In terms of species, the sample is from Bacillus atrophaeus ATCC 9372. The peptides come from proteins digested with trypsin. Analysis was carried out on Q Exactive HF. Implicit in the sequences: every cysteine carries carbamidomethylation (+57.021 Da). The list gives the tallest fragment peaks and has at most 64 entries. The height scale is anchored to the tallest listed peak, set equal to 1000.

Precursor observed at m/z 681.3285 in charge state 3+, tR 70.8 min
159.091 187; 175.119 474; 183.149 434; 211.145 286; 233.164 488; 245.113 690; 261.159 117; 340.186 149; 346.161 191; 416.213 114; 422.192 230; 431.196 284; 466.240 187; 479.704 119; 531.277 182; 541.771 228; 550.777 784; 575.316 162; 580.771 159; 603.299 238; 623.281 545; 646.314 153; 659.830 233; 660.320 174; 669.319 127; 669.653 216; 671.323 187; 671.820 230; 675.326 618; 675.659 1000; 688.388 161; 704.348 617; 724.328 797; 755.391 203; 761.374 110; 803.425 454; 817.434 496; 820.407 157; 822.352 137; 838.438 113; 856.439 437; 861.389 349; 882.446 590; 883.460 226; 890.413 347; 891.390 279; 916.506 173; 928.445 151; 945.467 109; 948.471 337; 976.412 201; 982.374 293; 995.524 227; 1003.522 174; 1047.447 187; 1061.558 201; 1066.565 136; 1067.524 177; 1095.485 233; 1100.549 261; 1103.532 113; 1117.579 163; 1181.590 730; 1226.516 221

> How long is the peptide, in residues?
A total of 17 residues.

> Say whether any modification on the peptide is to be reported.
No, none.

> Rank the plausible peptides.
  WAERLPEIADHTSTMER - 99%

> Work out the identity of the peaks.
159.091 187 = Imm-W; 175.119 474 = y1; 183.149 434 = ?; 211.145 286 = ?; 233.164 488 = ?; 245.113 690 = ?; 261.159 117 = ?; 340.186 149 = internal-LPE; 346.161 191 = ?; 416.213 114 = ?; 422.192 230 = y7-18^2; 431.196 284 = y7^2; 466.240 187 = ?; 479.704 119 = y8-18^2; 531.277 182 = ?; 541.771 228 = ?; 550.777 784 = ?; 575.316 162 = ?; 580.771 159 = y10^2; 603.299 238 = ?; 623.281 545 = y5; 646.314 153 = ?; 659.830 233 = b11^2; 660.320 174 = ?; 669.319 127 = ?; 669.653 216 = ?; 671.323 187 = ?; 671.820 230 = ?; 675.326 618 = precursor-18^3; 675.659 1000 = precursor-17^3; 688.388 161 = ?; 704.348 617 = ?; 724.328 797 = y6; 755.391 203 = ?; 761.374 110 = ?; 803.425 454 = ?; 817.434 496 = ?; 820.407 157 = ?; 822.352 137 = ?; 838.438 113 = ?; 856.439 437 = ?; 861.389 349 = y7; 882.446 590 = b7; 883.460 226 = ?; 890.413 347 = ?; 891.390 279 = ?; 916.506 173 = ?; 928.445 151 = y16^2; 945.467 109 = ?; 948.471 337 = ?; 976.412 201 = y8; 982.374 293 = ?; 995.524 227 = b8; 1003.522 174 = ?; 1047.447 187 = y9; 1061.558 201 = ?; 1066.565 136 = b9; 1067.524 177 = ?; 1095.485 233 = ?; 1100.549 261 = ?; 1103.532 113 = ?; 1117.579 163 = ?; 1181.590 730 = b10; 1226.516 221 = ?
Probably co-isolated: MRSENFGCLMITHYQR, charge 3, m/z 681.65; its peaks: 466.240 y3 | 603.299 y4 | 704.348 y5 | 817.434 y6 | 822.352 b7 | 948.471 y7 | 1061.558 y8 | 1226.516 b10